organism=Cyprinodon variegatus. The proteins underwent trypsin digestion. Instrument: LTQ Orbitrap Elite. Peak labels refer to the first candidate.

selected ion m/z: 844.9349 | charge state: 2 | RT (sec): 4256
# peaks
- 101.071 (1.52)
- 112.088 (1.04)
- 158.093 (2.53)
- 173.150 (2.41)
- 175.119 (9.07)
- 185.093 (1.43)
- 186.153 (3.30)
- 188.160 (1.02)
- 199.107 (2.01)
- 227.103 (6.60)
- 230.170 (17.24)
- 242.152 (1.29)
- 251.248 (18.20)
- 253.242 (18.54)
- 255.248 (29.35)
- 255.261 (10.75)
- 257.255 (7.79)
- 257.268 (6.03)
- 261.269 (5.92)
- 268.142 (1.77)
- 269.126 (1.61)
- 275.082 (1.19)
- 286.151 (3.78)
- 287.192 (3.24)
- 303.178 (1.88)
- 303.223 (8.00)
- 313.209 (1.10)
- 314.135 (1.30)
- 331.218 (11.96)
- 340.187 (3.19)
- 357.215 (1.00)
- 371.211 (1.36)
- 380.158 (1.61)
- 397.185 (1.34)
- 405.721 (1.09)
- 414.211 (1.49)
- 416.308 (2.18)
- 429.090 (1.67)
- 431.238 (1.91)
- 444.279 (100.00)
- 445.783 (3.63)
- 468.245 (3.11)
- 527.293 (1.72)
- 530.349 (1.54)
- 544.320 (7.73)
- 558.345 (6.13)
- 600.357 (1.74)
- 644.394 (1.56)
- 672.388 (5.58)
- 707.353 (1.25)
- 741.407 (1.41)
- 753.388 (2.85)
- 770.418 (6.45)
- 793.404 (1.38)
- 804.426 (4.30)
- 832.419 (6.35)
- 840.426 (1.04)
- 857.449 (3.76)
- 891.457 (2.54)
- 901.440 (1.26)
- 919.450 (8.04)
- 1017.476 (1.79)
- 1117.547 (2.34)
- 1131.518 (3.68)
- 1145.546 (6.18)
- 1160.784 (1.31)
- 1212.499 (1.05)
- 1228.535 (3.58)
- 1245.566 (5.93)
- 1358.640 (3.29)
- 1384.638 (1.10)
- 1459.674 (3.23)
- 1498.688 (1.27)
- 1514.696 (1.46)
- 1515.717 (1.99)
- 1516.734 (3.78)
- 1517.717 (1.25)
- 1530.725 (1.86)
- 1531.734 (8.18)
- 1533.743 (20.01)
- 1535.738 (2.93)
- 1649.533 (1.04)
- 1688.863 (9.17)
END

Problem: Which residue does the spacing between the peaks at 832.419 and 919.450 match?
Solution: The match is serine (S): gap 87.031, residue mass 87.032.

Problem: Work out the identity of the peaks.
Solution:
175.119 → y1 +R
303.178 → y2 +Q
431.238 → y3 +Q
544.320 → y4 +L
770.418 → y6 +PE
857.449 → y7 +S
1017.476 → y8 +C[Carbamidomethyl]
1131.518 → y9 +N
1245.566 → y10 +N
1358.640 → y11 +L
331.218 → b1 +[TMT6plex]-T
558.345 → b3 +LN
672.388 → b4 +N
832.419 → b5 +C[Carbamidomethyl]
919.450 → b6 +S
1145.546 → b8 +PE
158.093 → y1-NH3
286.151 → y2-NH3
414.211 → y3-NH3
527.293 → y4-NH3
753.388 → y6-NH3
840.426 → y7-NH3
1228.535 → y10-NH3
901.440 → b6-H2O
303.223 → a1
416.308 → a2
530.349 → a3
644.394 → a4
804.426 → a5
891.457 → a6
1117.547 → a8
1688.863 → precursor
314.135 → SPE internal
340.187 → PEL internal
468.245 → PELQ internal
101.071 → Imm-Q
112.088 → Imm-R-NH3
230.170 → whole tag

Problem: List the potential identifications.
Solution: [TMT6plex]-TLNNC[Carbamidomethyl]SPELQQR, probability 0.99

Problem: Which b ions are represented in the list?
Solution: b1, b3, b4, b5, b6 and b8.

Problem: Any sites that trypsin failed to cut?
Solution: Zero.

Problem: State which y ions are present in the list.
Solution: y1, y2, y3, y4, y6, y7, y8, y9, y10 and y11.

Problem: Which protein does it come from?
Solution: Carbonyl reductase [NADPH] 1-like (A0A3Q2D9J1), residues 144 to 155.